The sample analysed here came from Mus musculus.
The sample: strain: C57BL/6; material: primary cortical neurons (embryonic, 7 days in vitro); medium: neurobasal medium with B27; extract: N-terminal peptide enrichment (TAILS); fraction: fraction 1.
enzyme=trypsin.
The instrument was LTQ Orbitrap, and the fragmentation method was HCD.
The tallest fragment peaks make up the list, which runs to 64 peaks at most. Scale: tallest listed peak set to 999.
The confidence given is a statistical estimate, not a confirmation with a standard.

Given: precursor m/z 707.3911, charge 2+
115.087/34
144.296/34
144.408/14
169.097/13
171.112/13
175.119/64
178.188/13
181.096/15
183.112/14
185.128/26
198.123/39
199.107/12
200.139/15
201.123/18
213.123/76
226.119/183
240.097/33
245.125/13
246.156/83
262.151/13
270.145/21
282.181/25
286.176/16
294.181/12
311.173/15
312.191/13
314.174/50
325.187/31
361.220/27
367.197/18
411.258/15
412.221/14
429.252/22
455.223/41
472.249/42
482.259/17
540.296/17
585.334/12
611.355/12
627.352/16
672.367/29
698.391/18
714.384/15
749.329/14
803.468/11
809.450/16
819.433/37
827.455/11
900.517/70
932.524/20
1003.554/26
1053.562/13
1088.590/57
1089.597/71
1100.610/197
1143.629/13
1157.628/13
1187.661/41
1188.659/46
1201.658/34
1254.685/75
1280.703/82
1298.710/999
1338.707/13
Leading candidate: [+28.0313]-SPTPALFSLPEAR
Match confidence: 0.90
Modified residues: dimethylation on the N-terminus
Calculated monoisotopic mass: 1412.7664 Da
Precursor error: +0.9 ppm
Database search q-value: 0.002
Protein match: THO complex subunit 1 (Thoc1, Q8R3N6)
Protein positions: 2-14
Species: Mus musculus
Measured neutral mass: 1412.768 Da
Residues the ladder does not order: P10-E11
Fragment assignments:
115.087/34 (unknown)
144.296/34 (unknown)
144.408/14 (unknown)
169.097/13 (internal PA)
171.112/13 (internal PT-CO)
175.119/64 (y1)
178.188/13 (unknown)
181.096/15 (internal PT-H2O)
183.112/14 (internal SL-H2O)
185.128/26 (a2)
198.123/39 (unknown)
199.107/12 (internal PT)
200.139/15 (unknown)
201.123/18 (internal SL)
213.123/76 (b2)
226.119/183 (unknown)
240.097/33 (unknown)
245.125/13 (unknown)
246.156/83 (y2)
262.151/13 (unknown)
270.145/21 (internal TPA)
282.181/25 (internal PAL)
286.176/16 (a3)
294.181/12 (unknown)
311.173/15 (unknown)
312.191/13 (unknown)
314.174/50 (b3)
325.187/31 (unknown)
361.220/27 (unknown)
367.197/18 (internal PTPA)
411.258/15 (unknown)
412.221/14 (unknown)
429.252/22 (internal PALF)
455.223/41 (y4-NH3)
472.249/42 (y4)
482.259/17 (b5)
540.296/17 (unknown)
585.334/12 (y5)
611.355/12 (unknown)
627.352/16 (internal PTPALF)
672.367/29 (y6)
698.391/18 (precursor-H2O++)
714.384/15 (unknown)
749.329/14 (unknown)
803.468/11 (unknown)
809.450/16 (unknown)
819.433/37 (y7)
827.455/11 (unknown)
900.517/70 (unknown)
932.524/20 (y8)
1003.554/26 (y9)
1053.562/13 (unknown)
1088.590/57 (unknown)
1089.597/71 (unknown)
1100.610/197 (y10)
1143.629/13 (unknown)
1157.628/13 (unknown)
1187.661/41 (unknown)
1188.659/46 (unknown)
1201.658/34 (y11)
1254.685/75 (unknown)
1280.703/82 (y12-H2O)
1298.710/999 (y12)
1338.707/13 (unknown)